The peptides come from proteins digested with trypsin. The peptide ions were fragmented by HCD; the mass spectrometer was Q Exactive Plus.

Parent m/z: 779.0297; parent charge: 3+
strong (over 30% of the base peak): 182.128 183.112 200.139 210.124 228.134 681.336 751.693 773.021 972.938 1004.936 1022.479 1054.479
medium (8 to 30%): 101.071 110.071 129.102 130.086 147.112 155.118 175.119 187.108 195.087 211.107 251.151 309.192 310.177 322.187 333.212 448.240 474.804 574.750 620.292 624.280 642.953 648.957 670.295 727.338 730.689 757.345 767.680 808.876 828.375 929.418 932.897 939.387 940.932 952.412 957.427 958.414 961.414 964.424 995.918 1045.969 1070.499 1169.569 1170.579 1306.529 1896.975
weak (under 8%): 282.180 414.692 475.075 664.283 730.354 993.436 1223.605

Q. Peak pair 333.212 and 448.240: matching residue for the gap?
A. The gap amounts to 115.028; the matching residue is aspartate (D) at residue mass 115.027.

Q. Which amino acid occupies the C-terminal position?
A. Lysine [K].

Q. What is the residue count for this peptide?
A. Number of residues: 21.

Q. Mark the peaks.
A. 147.11 y1, 333.21 y3, 448.24 y4, 620.29 y6, 757.35 y7, 828.38 y8, 414.69 y8^2, 957.43 y9, 1070.50 y10, 1169.57 y11, 727.34 y13^2, 808.88 y14^2, 932.90 y16^2, 961.41 y17^2, 1004.94 y18^2, 670.30 y18^3, 1054.48 y19^2, 228.13 b2, 129.10 y1-H2O, 130.09 y1-NH3, 929.42 y17-CH4SO^2, 952.41 y17-H2O^2, 972.94 y18-CH4SO^2, 995.92 y18-H2O^2, 1045.97 y19-NH3^2, 210.12 b2-H2O, 211.11 b2-NH3, 309.19 b3-H2O, 310.18 b3-NH3, 574.75 b10-H2O^2, 624.28 b11-H2O^2, 993.44 b18-NH3^2, 101.07 a1, 200.14 a2, 773.02 precursor-H2O^3, 187.11 internal VS, 195.09 internal HG, 110.07 imm(H), 1170.58 y11 iso1

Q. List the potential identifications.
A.
#1 QVVSGTM(+15.99)YHM(+15.99)VIEAHGDDSVK (very strong, 99%)